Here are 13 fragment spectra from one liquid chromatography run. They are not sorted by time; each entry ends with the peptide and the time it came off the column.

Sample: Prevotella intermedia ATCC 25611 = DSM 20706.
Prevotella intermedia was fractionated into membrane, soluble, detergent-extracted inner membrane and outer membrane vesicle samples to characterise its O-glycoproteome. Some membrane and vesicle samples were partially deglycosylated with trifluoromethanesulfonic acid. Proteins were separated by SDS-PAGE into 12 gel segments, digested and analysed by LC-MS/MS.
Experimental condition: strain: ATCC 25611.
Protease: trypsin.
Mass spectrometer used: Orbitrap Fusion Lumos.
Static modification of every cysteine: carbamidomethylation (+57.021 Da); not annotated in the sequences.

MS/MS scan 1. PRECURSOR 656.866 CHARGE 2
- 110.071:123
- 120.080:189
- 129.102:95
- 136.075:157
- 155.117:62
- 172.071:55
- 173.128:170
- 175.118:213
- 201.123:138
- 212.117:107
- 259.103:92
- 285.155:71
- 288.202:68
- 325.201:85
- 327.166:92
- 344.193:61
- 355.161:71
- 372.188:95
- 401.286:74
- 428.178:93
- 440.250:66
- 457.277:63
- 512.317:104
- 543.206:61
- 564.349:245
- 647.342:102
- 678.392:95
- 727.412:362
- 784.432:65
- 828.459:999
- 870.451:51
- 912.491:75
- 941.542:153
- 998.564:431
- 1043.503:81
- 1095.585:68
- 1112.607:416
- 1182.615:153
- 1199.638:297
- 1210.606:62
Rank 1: LSNGLTYYILR
Match probability: 99%
Peak assignments:
- 110.071:123 = ?
- 120.080:189 = ?
- 129.102:95 = ?
- 136.075:157 = imm Y
- 155.117:62 = ?
- 172.071:55 = internal-NG
- 173.128:170 = a2
- 175.118:213 = y1
- 201.123:138 = b2
- 212.117:107 = ?
- 259.103:92 = internal-SNG
- 285.155:71 = internal-NGL
- 288.202:68 = y2
- 325.201:85 = ?
- 327.166:92 = ?
- 344.193:61 = a4
- 355.161:71 = b4-NH3
- 372.188:95 = b4
- 401.286:74 = y3
- 428.178:93 = internal-TYY
- 440.250:66 = ?
- 457.277:63 = ?
- 512.317:104 = ?
- 543.206:61 = ?
- 564.349:245 = y4
- 647.342:102 = ?
- 678.392:95 = ?
- 727.412:362 = y5
- 784.432:65 = ?
- 828.459:999 = y6
- 870.451:51 = ?
- 912.491:75 = ?
- 941.542:153 = y7
- 998.564:431 = y8
- 1043.503:81 = ?
- 1095.585:68 = y9-NH3
- 1112.607:416 = y9
- 1182.615:153 = y10-NH3
- 1199.638:297 = y10
- 1210.606:62 = ?
RT (min): 45.1

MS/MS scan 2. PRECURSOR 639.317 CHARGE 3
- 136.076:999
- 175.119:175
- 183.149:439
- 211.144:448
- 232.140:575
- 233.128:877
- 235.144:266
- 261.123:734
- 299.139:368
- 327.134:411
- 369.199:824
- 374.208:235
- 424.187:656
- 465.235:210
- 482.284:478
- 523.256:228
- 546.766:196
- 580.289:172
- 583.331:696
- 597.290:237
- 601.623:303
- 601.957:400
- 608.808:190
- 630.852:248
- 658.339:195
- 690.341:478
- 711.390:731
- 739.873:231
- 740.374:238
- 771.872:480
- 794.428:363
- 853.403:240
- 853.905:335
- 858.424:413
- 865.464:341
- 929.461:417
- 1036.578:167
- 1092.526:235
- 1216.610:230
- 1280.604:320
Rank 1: LPYYVSTYAM[Oxidation]QTIHGR
Match probability: 99%
Peak assignments:
- 136.076:999 = imm Y
- 175.119:175 = y1
- 183.149:439 = a2
- 211.144:448 = b2
- 232.140:575 = y2
- 233.128:877 = internal-PY-CO
- 235.144:266 = ?
- 261.123:734 = internal-PY
- 299.139:368 = internal-YY-CO
- 327.134:411 = internal-YY
- 369.199:824 = y3
- 374.208:235 = b3
- 424.187:656 = internal-PYY
- 465.235:210 = y8++
- 482.284:478 = y4
- 523.256:228 = internal-PYYV
- 546.766:196 = y9++
- 580.289:172 = ?
- 583.331:696 = y5
- 597.290:237 = y10++
- 601.623:303 = y15+++
- 601.957:400 = y15+++ isotope
- 608.808:190 = ?
- 630.852:248 = ?
- 658.339:195 = y12-CH4SO++
- 690.341:478 = y12++
- 711.390:731 = y6
- 739.873:231 = y13-CH4SO++
- 740.374:238 = y13-CH4SO++ isotope
- 771.872:480 = y13++
- 794.428:363 = y7-CH4SO
- 853.403:240 = y14++
- 853.905:335 = y14++ isotope
- 858.424:413 = y7
- 865.464:341 = y8-CH4SO
- 929.461:417 = y8
- 1036.578:167 = ?
- 1092.526:235 = y9
- 1216.610:230 = y11-CH4SO
- 1280.604:320 = y11
RT (min): 36.8

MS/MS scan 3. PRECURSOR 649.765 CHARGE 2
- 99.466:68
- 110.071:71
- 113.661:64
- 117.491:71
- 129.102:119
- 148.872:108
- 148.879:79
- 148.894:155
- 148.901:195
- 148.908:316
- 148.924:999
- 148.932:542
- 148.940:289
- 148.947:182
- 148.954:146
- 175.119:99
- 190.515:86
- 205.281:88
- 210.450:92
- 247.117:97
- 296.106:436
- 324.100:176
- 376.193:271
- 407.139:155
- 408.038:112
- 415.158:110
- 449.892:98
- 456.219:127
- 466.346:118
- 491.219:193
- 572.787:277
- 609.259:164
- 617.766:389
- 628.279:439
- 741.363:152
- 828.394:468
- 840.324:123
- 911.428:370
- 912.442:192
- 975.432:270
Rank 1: CYM[Oxidation]SLHDSNR
Match probability: 99%
Peak assignments:
- 99.466:68 = ?
- 110.071:71 = imm H
- 113.661:64 = ?
- 117.491:71 = ?
- 129.102:119 = ?
- 148.872:108 = ?
- 148.879:79 = ?
- 148.894:155 = ?
- 148.901:195 = ?
- 148.908:316 = ?
- 148.924:999 = ?
- 148.932:542 = ?
- 148.940:289 = ?
- 148.947:182 = ?
- 148.954:146 = ?
- 175.119:99 = y1
- 190.515:86 = ?
- 205.281:88 = ?
- 210.450:92 = ?
- 247.117:97 = ?
- 296.106:436 = a2
- 324.100:176 = b2
- 376.193:271 = y3
- 407.139:155 = b3-CH4SO
- 408.038:112 = ?
- 415.158:110 = ?
- 449.892:98 = ?
- 456.219:127 = ?
- 466.346:118 = ?
- 491.219:193 = y4
- 572.787:277 = ?
- 609.259:164 = ?
- 617.766:389 = p-CH4SO++
- 628.279:439 = y5
- 741.363:152 = y6
- 828.394:468 = y7
- 840.324:123 = ?
- 911.428:370 = y8-CH4SO
- 912.442:192 = ?
- 975.432:270 = y8
RT (min): 19.5

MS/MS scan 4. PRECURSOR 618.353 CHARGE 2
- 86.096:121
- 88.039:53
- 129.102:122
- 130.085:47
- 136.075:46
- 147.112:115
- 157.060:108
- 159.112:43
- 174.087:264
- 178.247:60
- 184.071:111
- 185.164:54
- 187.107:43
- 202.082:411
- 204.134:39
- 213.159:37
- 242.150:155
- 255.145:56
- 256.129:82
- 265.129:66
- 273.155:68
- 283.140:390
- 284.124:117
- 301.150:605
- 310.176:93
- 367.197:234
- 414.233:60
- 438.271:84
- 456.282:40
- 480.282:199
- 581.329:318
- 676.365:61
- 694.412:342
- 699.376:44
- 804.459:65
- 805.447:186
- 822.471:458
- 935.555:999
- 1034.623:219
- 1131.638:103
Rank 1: NSVLQITLGYK
Match probability: 99%
Peak assignments:
- 86.096:121 = imm L/I
- 88.039:53 = ?
- 129.102:122 = y1-H2O
- 130.085:47 = y1-NH3
- 136.075:46 = imm Y
- 147.112:115 = y1
- 157.060:108 = ?
- 159.112:43 = internal-SV-CO
- 174.087:264 = a2
- 178.247:60 = ?
- 184.071:111 = b2-H2O
- 185.164:54 = internal-VL-CO
- 187.107:43 = internal-SV
- 202.082:411 = b2
- 204.134:39 = ?
- 213.159:37 = internal-VL
- 242.150:155 = internal-LQ
- 255.145:56 = ?
- 256.129:82 = ?
- 265.129:66 = ?
- 273.155:68 = a3
- 283.140:390 = b3-H2O
- 284.124:117 = b3-NH3
- 301.150:605 = b3
- 310.176:93 = y2
- 367.197:234 = y3
- 414.233:60 = b4
- 438.271:84 = ?
- 456.282:40 = internal-LQIT
- 480.282:199 = y4
- 581.329:318 = y5
- 676.365:61 = ?
- 694.412:342 = y6
- 699.376:44 = ?
- 804.459:65 = y7-H2O
- 805.447:186 = y7-NH3
- 822.471:458 = y7
- 935.555:999 = y8
- 1034.623:219 = y9
- 1131.638:103 = ?
RT (min): 43.6

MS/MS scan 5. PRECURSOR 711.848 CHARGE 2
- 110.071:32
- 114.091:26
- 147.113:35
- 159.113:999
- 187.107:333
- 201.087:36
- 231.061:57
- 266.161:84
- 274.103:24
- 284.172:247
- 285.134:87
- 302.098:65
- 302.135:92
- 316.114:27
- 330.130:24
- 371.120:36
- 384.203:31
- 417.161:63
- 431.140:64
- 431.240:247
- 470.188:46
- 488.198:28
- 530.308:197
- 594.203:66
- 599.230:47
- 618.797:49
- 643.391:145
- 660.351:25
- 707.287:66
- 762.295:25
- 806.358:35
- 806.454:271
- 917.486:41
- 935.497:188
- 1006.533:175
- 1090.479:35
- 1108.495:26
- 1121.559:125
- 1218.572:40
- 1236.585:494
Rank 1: SVDDAEYIVFHK
Match probability: 99%
Peak assignments:
- 110.071:32 = imm H
- 114.091:26 = ?
- 147.113:35 = y1
- 159.113:999 = a2
- 187.107:333 = b2
- 201.087:36 = internal-AE
- 231.061:57 = internal-DD
- 266.161:84 = y2-H2O
- 274.103:24 = ?
- 284.172:247 = y2
- 285.134:87 = internal-FH
- 302.098:65 = internal-DDA
- 302.135:92 = b3
- 316.114:27 = internal-DAE
- 330.130:24 = internal-VDD
- 371.120:36 = ?
- 384.203:31 = internal-VFH
- 417.161:63 = b4
- 431.140:64 = internal-DDAE
- 431.240:247 = y3
- 470.188:46 = b5-H2O
- 488.198:28 = b5
- 530.308:197 = y4
- 594.203:66 = ?
- 599.230:47 = b6-H2O
- 618.797:49 = y10++
- 643.391:145 = y5
- 660.351:25 = ?
- 707.287:66 = ?
- 762.295:25 = b7-H2O
- 806.358:35 = ?
- 806.454:271 = y6
- 917.486:41 = y7-H2O
- 935.497:188 = y7
- 1006.533:175 = y8
- 1090.479:35 = ?
- 1108.495:26 = ?
- 1121.559:125 = y9
- 1218.572:40 = y10-H2O
- 1236.585:494 = y10
RT (min): 37.5

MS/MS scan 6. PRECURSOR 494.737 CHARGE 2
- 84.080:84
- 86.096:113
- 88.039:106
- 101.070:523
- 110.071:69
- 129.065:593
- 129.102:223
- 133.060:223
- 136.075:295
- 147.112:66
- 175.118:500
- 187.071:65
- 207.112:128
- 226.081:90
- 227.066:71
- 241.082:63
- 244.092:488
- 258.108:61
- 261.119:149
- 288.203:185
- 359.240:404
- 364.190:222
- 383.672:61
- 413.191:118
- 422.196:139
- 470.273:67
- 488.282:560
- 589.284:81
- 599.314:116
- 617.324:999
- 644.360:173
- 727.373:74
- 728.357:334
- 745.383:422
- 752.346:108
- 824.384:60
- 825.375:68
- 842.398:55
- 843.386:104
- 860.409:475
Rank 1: GADQEEAIR
Match probability: 99%
Peak assignments:
- 84.080:84 = ?
- 86.096:113 = imm L/I
- 88.039:106 = imm D
- 101.070:523 = a2
- 110.071:69 = ?
- 129.065:593 = b2
- 129.102:223 = ?
- 133.060:223 = ?
- 136.075:295 = ?
- 147.112:66 = ?
- 175.118:500 = y1
- 187.071:65 = internal-AD
- 207.112:128 = ?
- 226.081:90 = b3-H2O
- 227.066:71 = ?
- 241.082:63 = ?
- 244.092:488 = b3
- 258.108:61 = internal-QE
- 261.119:149 = ?
- 288.203:185 = y2
- 359.240:404 = y3
- 364.190:222 = y6-H2O++
- 383.672:61 = ?
- 413.191:118 = ?
- 422.196:139 = y7-NH3++
- 470.273:67 = y4-H2O
- 488.282:560 = y4
- 589.284:81 = ?
- 599.314:116 = y5-H2O
- 617.324:999 = y5
- 644.360:173 = ?
- 727.373:74 = y6-H2O
- 728.357:334 = y6-NH3
- 745.383:422 = y6
- 752.346:108 = ?
- 824.384:60 = ?
- 825.375:68 = ?
- 842.398:55 = y7-H2O
- 843.386:104 = y7-NH3
- 860.409:475 = y7
RT (min): 21.4

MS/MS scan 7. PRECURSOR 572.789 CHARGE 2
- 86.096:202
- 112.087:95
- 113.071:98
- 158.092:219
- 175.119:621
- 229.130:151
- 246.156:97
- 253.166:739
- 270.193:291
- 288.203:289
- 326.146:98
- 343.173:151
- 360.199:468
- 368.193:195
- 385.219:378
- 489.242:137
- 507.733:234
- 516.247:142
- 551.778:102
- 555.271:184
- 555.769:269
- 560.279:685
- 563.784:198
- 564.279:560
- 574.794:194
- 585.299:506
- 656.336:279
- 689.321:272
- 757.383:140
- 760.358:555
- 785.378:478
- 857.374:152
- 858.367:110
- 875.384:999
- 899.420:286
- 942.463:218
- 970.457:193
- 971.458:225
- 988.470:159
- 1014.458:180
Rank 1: LRDAEAENAR
Match probability: 99%
Peak assignments:
- 86.096:202 = imm L/I
- 112.087:95 = imm R-NH3
- 113.071:98 = ?
- 158.092:219 = y1-NH3
- 175.119:621 = y1
- 229.130:151 = y2-NH3
- 246.156:97 = y2
- 253.166:739 = b2-NH3
- 270.193:291 = b2
- 288.203:289 = ?
- 326.146:98 = ?
- 343.173:151 = y3-NH3
- 360.199:468 = y3
- 368.193:195 = b3-NH3
- 385.219:378 = b3
- 489.242:137 = y4
- 507.733:234 = y9-NH3++
- 516.247:142 = y9++
- 551.778:102 = ?
- 555.271:184 = ?
- 555.769:269 = ?
- 560.279:685 = y5
- 563.784:198 = p-H2O++
- 564.279:560 = p-NH3++
- 574.794:194 = ?
- 585.299:506 = b5
- 656.336:279 = b6
- 689.321:272 = y6
- 757.383:140 = a7
- 760.358:555 = y7
- 785.378:478 = b7
- 857.374:152 = y8-H2O
- 858.367:110 = y8-NH3
- 875.384:999 = y8
- 899.420:286 = b8
- 942.463:218 = a9
- 970.457:193 = b9
- 971.458:225 = b9 isotope
- 988.470:159 = ?
- 1014.458:180 = y9-NH3
RT (min): 18.0

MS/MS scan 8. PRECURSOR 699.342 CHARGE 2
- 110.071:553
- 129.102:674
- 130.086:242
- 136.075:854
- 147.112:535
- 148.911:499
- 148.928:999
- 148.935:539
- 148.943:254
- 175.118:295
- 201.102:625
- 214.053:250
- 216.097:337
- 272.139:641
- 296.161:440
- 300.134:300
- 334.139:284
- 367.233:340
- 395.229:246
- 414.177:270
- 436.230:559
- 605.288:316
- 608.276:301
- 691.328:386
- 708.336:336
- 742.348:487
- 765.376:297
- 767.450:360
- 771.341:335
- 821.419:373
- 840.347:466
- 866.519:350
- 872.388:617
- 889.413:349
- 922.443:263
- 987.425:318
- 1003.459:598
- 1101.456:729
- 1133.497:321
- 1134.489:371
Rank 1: [Gln->pyro-Glu]-QALVNFHESNQK
Match probability: 99%
Peak assignments:
- 110.071:553 = imm H
- 129.102:674 = y1-H2O
- 130.086:242 = y1-NH3
- 136.075:854 = ?
- 147.112:535 = y1
- 148.911:499 = ?
- 148.928:999 = ?
- 148.935:539 = ?
- 148.943:254 = ?
- 175.118:295 = ?
- 201.102:625 = ?
- 214.053:250 = ?
- 216.097:337 = ?
- 272.139:641 = ?
- 296.161:440 = b3
- 300.134:300 = ?
- 334.139:284 = ?
- 367.233:340 = a4
- 395.229:246 = b4
- 414.177:270 = internal-FHE
- 436.230:559 = ?
- 605.288:316 = y5
- 608.276:301 = ?
- 691.328:386 = ?
- 708.336:336 = ?
- 742.348:487 = y6
- 765.376:297 = ?
- 767.450:360 = ?
- 771.341:335 = ?
- 821.419:373 = ?
- 840.347:466 = ?
- 866.519:350 = ?
- 872.388:617 = y7-NH3
- 889.413:349 = y7
- 922.443:263 = b8
- 987.425:318 = ?
- 1003.459:598 = y8
- 1101.456:729 = ?
- 1133.497:321 = ?
- 1134.489:371 = ?
RT (min): 33.4

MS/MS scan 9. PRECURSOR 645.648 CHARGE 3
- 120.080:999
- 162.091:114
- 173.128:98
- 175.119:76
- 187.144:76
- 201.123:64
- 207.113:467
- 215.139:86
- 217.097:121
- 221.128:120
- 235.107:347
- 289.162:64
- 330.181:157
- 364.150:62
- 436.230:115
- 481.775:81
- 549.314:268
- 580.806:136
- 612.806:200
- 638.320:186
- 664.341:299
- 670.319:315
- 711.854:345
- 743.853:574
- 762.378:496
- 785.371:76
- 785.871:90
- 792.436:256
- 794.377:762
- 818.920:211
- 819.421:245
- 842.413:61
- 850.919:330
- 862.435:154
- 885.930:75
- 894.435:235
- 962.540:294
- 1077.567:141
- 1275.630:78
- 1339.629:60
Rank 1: FSLTFDM[Oxidation]DGLKDLFNR
Match probability: 99%
Peak assignments:
- 120.080:999 = imm F
- 162.091:114 = ?
- 173.128:98 = internal-SL-CO
- 175.119:76 = y1
- 187.144:76 = internal-LT-CO
- 201.123:64 = internal-SL
- 207.113:467 = a2
- 215.139:86 = internal-LT
- 217.097:121 = b2-H2O
- 221.128:120 = ?
- 235.107:347 = b2
- 289.162:64 = y2
- 330.181:157 = b3-H2O
- 364.150:62 = internal-TFD
- 436.230:115 = y3
- 481.775:81 = y8++
- 549.314:268 = y4
- 580.806:136 = y10-CH4SO++
- 612.806:200 = y10++
- 638.320:186 = y11-CH4SO++
- 664.341:299 = y5
- 670.319:315 = y11++
- 711.854:345 = y12-CH4SO++
- 743.853:574 = y12++
- 762.378:496 = y13-CH4SO++
- 785.371:76 = y13-H2O++
- 785.871:90 = y13-NH3++
- 792.436:256 = y6
- 794.377:762 = y13++
- 818.920:211 = y14-CH4SO++
- 819.421:245 = y14-CH4SO++ isotope
- 842.413:61 = y14-NH3++
- 850.919:330 = y14++
- 862.435:154 = y15-CH4SO++
- 885.930:75 = y15-NH3++
- 894.435:235 = y15++
- 962.540:294 = y8
- 1077.567:141 = y9
- 1275.630:78 = y11-CH4SO
- 1339.629:60 = y11
RT (min): 52.7

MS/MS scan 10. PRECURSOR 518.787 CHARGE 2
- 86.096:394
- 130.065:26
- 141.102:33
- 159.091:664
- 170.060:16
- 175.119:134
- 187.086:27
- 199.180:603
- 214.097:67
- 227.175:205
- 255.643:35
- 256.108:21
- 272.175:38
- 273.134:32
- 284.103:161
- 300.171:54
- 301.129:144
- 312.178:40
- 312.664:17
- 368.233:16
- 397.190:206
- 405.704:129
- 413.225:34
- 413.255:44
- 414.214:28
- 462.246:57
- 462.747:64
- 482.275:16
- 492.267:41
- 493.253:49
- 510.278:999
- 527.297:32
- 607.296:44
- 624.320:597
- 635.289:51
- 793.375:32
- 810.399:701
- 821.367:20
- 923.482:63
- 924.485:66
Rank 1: LLWNPTHR
Match probability: 99%
Peak assignments:
- 86.096:394 = imm L/I
- 130.065:26 = ?
- 141.102:33 = ?
- 159.091:664 = imm W
- 170.060:16 = ?
- 175.119:134 = y1
- 187.086:27 = ?
- 199.180:603 = a2
- 214.097:67 = ?
- 227.175:205 = b2
- 255.643:35 = y4++
- 256.108:21 = ?
- 272.175:38 = internal-LW-CO
- 273.134:32 = internal-WN-CO
- 284.103:161 = ?
- 300.171:54 = internal-LW
- 301.129:144 = internal-WN
- 312.178:40 = y2
- 312.664:17 = y5++
- 368.233:16 = ?
- 397.190:206 = y6-NH3++
- 405.704:129 = y6++
- 413.225:34 = y3
- 413.255:44 = b3
- 414.214:28 = internal-LWN
- 462.246:57 = y7++
- 462.747:64 = y7++ isotope
- 482.275:16 = ?
- 492.267:41 = y4-H2O
- 493.253:49 = y4-NH3
- 510.278:999 = y4
- 527.297:32 = b4
- 607.296:44 = y5-NH3
- 624.320:597 = y5
- 635.289:51 = ?
- 793.375:32 = y6-NH3
- 810.399:701 = y6
- 821.367:20 = ?
- 923.482:63 = y7
- 924.485:66 = y7 isotope
RT (min): 29.7

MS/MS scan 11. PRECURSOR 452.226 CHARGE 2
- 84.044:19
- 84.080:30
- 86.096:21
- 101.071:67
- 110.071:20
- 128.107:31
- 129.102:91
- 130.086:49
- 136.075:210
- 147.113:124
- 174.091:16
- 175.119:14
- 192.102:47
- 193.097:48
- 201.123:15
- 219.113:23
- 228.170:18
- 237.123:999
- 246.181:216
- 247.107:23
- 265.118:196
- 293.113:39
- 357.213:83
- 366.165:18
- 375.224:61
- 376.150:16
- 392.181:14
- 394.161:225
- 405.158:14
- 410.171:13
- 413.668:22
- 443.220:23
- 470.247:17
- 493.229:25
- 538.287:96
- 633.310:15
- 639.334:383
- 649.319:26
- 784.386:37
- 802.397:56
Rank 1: TYTYEVK
Match probability: 99%
Peak assignments:
- 84.044:19 = imm E-H2O
- 84.080:30 = imm K-NH3
- 86.096:21 = ?
- 101.071:67 = ?
- 110.071:20 = ?
- 128.107:31 = ?
- 129.102:91 = y1-H2O
- 130.086:49 = y1-NH3
- 136.075:210 = imm Y
- 147.113:124 = y1
- 174.091:16 = ?
- 175.119:14 = ?
- 192.102:47 = ?
- 193.097:48 = ?
- 201.123:15 = ?
- 219.113:23 = ?
- 228.170:18 = y2-H2O
- 237.123:999 = a2
- 246.181:216 = y2
- 247.107:23 = b2-H2O
- 265.118:196 = b2
- 293.113:39 = internal-YE
- 357.213:83 = y3-H2O
- 366.165:18 = b3
- 375.224:61 = y3
- 376.150:16 = internal-TYE-H2O
- 392.181:14 = internal-YEV
- 394.161:225 = internal-TYE
- 405.158:14 = ?
- 410.171:13 = ?
- 413.668:22 = ?
- 443.220:23 = p-H2O++
- 470.247:17 = ?
- 493.229:25 = internal-TYEV
- 538.287:96 = y4
- 633.310:15 = ?
- 639.334:383 = y5
- 649.319:26 = ?
- 784.386:37 = y6-H2O
- 802.397:56 = y6
RT (min): 25.4

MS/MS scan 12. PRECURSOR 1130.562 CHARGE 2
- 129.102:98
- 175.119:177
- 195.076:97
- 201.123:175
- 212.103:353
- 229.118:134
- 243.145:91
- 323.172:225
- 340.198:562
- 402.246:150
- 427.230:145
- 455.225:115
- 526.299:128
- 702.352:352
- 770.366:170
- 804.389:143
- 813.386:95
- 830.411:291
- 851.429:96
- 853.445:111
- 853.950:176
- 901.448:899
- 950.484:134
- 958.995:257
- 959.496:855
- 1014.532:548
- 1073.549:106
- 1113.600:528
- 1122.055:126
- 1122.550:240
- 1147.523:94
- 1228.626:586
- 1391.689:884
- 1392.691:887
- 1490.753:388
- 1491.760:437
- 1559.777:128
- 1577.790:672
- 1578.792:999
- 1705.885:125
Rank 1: DIDPNKSVYDVIAQGNENIR
Match probability: 99%
Peak assignments:
- 129.102:98 = ?
- 175.119:177 = y1
- 195.076:97 = ?
- 201.123:175 = a2
- 212.103:353 = internal-PN
- 229.118:134 = b2
- 243.145:91 = internal-NK
- 323.172:225 = ?
- 340.198:562 = internal-PNK
- 402.246:150 = y3
- 427.230:145 = internal-PNKS
- 455.225:115 = internal-DPNK
- 526.299:128 = internal-PNKSV
- 702.352:352 = y6
- 770.366:170 = b7
- 804.389:143 = ?
- 813.386:95 = y7-NH3
- 830.411:291 = y7
- 851.429:96 = b8-H2O
- 853.445:111 = y15++
- 853.950:176 = y15++ isotope
- 901.448:899 = y8
- 950.484:134 = y17-NH3++
- 958.995:257 = y17++
- 959.496:855 = ?
- 1014.532:548 = y9
- 1073.549:106 = ?
- 1113.600:528 = y10
- 1122.055:126 = p-NH3++
- 1122.550:240 = p-NH3++ isotope
- 1147.523:94 = b10
- 1228.626:586 = y11
- 1391.689:884 = y12
- 1392.691:887 = y12 isotope
- 1490.753:388 = y13
- 1491.760:437 = y13 isotope
- 1559.777:128 = y14-H2O
- 1577.790:672 = y14
- 1578.792:999 = y14 isotope
- 1705.885:125 = y15
RT (min): 44.3

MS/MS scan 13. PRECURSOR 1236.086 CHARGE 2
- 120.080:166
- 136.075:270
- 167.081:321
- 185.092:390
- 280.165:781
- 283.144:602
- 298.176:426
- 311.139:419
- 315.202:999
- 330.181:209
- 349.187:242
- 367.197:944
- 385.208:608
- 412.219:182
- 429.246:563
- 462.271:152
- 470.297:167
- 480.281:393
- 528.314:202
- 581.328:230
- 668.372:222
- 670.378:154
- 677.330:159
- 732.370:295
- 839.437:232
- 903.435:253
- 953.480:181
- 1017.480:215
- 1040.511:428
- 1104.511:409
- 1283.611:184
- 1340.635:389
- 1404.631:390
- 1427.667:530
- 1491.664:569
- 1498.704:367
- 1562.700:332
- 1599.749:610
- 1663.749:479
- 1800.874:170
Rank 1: FYPSLSITASGGWSNGNGM[Oxidation]VNPAK
Match probability: 99%
Peak assignments:
- 120.080:166 = imm F
- 136.075:270 = imm Y
- 167.081:321 = internal-PS-H2O
- 185.092:390 = internal-PS
- 280.165:781 = ?
- 283.144:602 = a2
- 298.176:426 = y3-NH3
- 311.139:419 = b2
- 315.202:999 = y3
- 330.181:209 = ?
- 349.187:242 = ?
- 367.197:944 = ?
- 385.208:608 = internal-PSLS
- 412.219:182 = y4-NH3
- 429.246:563 = y4
- 462.271:152 = ?
- 470.297:167 = ?
- 480.281:393 = ?
- 528.314:202 = y5
- 581.328:230 = ?
- 668.372:222 = y7-CH4SO
- 670.378:154 = ?
- 677.330:159 = b6-H2O
- 732.370:295 = y7
- 839.437:232 = y9-CH4SO
- 903.435:253 = y9
- 953.480:181 = y10-CH4SO
- 1017.480:215 = y10
- 1040.511:428 = y11-CH4SO
- 1104.511:409 = y11
- 1283.611:184 = y13-CH4SO
- 1340.635:389 = y14-CH4SO
- 1404.631:390 = y14
- 1427.667:530 = y15-CH4SO
- 1491.664:569 = y15
- 1498.704:367 = y16-CH4SO
- 1562.700:332 = y16
- 1599.749:610 = y17-CH4SO
- 1663.749:479 = y17
- 1800.874:170 = ?
RT (min): 45.7